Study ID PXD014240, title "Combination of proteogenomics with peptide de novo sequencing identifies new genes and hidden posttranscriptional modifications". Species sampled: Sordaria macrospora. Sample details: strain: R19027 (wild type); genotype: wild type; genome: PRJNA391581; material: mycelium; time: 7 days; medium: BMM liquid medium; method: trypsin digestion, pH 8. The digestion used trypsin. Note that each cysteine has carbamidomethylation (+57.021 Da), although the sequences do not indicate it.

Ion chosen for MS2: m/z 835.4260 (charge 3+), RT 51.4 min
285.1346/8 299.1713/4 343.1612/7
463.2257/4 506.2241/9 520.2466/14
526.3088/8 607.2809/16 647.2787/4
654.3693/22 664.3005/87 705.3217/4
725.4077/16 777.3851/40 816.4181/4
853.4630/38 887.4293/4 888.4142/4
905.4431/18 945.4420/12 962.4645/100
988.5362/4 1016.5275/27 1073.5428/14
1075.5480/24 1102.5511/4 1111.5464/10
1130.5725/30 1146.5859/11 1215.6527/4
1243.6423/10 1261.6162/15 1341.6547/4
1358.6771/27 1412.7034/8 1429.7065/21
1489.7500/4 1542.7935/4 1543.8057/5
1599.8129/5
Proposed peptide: RQQLQAQYGGLDALGQLGSGSNSR (confident)
Modified residues: none
Calculated monoisotopic mass: 2503.2528 Da
Error: +1.4 ppm
Bond coverage: 17 of 23
Protein match: UBA domain-containing protein (SMACR_03098, A0A8S8ZBP8)
Protein positions: 114-137
Species: Sordaria macrospora
Observed mass: 2503.256 Da
Fragment ions: y4 (463.2257) | y5 (520.2466) | y6 (607.2809) | y7 (664.3005) | y8 (777.3851) | y9 (905.4431) | y10 (962.4645) | y11 (1075.5480) | y12 (1146.5859) | y13 (1261.6162) | b4 (526.3088) | b5 (654.3693) | b6 (725.4077) | b7 (853.4630) | b8 (1016.5275) | b9 (1073.5428) | b10 (1130.5725) | b11 (1243.6423) | b12 (1358.6771) | b13 (1429.7065) | b14 (1542.7935) | b15 (1599.8129) | y7-NH3 (647.2787) | y9-H2O (887.4293) | y9-NH3 (888.4142) | y10-NH3 (945.4420) | b12-NH3 (1341.6547) | b13-NH3 (1412.7034) | a8 (988.5362) | a11 (1215.6527) | LGQ internal (299.1713) | GGLD internal (343.1612) | b14 isotope (1543.8057)